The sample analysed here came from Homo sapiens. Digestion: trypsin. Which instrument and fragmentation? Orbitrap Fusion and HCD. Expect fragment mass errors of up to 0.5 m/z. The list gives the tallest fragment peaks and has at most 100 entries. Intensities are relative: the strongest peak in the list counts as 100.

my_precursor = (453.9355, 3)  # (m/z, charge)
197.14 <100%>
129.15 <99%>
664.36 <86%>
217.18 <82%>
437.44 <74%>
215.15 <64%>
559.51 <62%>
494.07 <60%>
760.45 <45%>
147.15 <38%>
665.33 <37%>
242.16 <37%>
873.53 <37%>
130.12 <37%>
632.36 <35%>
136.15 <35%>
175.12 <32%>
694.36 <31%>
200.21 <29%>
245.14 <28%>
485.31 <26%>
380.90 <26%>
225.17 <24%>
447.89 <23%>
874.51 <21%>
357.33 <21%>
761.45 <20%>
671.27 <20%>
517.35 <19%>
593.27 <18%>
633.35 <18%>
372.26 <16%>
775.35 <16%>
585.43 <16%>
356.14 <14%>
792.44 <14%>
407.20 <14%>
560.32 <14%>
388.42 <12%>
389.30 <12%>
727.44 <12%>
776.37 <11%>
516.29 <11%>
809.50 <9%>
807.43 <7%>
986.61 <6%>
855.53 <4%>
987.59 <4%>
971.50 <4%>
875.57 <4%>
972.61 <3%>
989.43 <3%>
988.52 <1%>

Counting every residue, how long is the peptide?
11 amino acid residues.

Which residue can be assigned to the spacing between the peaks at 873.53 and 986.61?
That is a gap of 113.08, so it matches leucine or isoleucine (L/I) (residue mass 113.08).

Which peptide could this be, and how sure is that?
EIMILKDKLEK [0.95]; or EILMLKDKLEK [0.05]
The evidence is split between these peptides.

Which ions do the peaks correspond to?
129.15 y1-18
147.15 y1
215.15 a2
225.17 b2-18
380.90 y6(2+)
437.44 y7(2+)
447.89 parent-18(3+)
494.07 y8(2+)
517.35 y4
559.51 y9(2+)
632.36 y5
633.35 y5+i
760.45 y6
761.45 y6+i
855.53 y7-18
873.53 y7
874.51 y7+i
971.50 b8
972.61 b8+i
986.61 y8
987.59 y8+i

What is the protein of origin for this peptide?
Serine/threonine-protein kinase MRCK alpha (CDC42BPA, Q5VT25), residues 735 to 745.

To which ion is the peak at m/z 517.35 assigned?
The ion y4 gives the peak at m/z 517.35; it corresponds to the last 4 residues (KLEK), charge 1+.

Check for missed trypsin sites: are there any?
Cleavage was missed after K6 and K8, for a total of 2.

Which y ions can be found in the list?
y1, y4, y5, y6, y7, y8 and y9.